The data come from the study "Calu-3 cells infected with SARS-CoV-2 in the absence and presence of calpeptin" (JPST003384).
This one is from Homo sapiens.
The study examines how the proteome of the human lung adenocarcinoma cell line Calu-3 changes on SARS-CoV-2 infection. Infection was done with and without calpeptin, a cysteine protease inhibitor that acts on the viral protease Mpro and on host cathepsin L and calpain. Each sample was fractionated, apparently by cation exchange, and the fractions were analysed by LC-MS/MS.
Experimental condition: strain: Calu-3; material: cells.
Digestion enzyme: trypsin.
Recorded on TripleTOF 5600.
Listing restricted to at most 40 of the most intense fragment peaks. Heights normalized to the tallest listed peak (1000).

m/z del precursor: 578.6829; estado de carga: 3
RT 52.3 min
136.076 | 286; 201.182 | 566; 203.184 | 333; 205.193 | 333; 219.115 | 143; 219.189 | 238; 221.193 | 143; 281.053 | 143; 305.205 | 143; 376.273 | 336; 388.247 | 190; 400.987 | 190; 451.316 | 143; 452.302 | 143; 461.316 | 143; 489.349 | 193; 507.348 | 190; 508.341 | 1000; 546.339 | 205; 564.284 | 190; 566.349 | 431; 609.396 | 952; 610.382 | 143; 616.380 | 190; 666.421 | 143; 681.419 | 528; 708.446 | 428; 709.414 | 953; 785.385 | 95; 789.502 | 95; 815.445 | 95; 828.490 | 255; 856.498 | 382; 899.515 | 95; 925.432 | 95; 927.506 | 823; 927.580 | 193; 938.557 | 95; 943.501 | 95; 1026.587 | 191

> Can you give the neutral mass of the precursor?
Taking the proton mass 1.00728 off the m/z and then multiplying by 3 gives 1733.027 Da.

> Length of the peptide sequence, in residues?
11 residues long.

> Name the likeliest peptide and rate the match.
* (+304.21)-ALGYFAVVTGK(+304.21) (0.99)

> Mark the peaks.
451.316: y1 | 508.341: y2 | 609.396: y3 | 708.446: y4 | 709.414: b4 | 856.498: b5 | 927.506: b6 | 1026.587: b7 | 789.502: y5-H2O | 681.419: a4 | 828.490: a5 | 136.076: immonium Y

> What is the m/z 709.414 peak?
The peak at m/z 709.414 belongs to b4, i.e. the first 4 residues (ALGY), charge 1+.